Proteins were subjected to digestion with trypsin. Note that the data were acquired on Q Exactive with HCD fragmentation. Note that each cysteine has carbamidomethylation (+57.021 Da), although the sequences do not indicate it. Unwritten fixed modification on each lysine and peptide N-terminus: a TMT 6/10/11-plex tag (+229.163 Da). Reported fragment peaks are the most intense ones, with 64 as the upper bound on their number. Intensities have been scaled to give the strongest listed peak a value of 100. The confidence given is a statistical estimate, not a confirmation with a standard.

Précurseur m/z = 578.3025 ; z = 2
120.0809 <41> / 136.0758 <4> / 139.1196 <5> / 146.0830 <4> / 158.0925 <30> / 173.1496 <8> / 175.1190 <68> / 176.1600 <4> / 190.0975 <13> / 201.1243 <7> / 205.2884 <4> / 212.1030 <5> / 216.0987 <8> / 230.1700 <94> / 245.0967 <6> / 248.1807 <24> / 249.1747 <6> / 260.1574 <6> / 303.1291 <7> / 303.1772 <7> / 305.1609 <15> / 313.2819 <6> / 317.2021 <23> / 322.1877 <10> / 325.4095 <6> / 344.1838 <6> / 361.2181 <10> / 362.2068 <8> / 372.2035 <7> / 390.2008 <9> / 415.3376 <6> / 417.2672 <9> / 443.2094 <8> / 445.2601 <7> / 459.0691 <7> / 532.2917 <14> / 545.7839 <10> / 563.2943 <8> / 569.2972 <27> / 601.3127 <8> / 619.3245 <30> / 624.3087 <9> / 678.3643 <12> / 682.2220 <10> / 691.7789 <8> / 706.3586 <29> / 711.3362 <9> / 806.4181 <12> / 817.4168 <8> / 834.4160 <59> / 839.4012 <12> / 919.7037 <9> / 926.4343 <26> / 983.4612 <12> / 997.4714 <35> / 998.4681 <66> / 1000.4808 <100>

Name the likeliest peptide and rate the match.
1. SQSSSQFR (prob. 99%)

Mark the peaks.
ion	m/z
whole tag	230.17
y1	175.12
b6	834.42
imm. F	120.08
y1-NH3	158.09
b4	619.32
b5	706.36
prec-H2O(2+)	569.30
b1	317.20
y2-NH3	305.16
b3	532.29
a5	678.36
y7	839.40
a6	806.42
y2	322.19
y6	711.34
y5	624.31
a2	417.27
b4-H2O	601.31
int QSS	303.13
b2	445.26

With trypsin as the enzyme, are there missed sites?
None were missed.

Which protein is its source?
Serine/threonine-protein phosphatase 2A 56 kDa regulatory subunit epsilon isoform (PPP2R5E, Q16537), residues 30 to 37.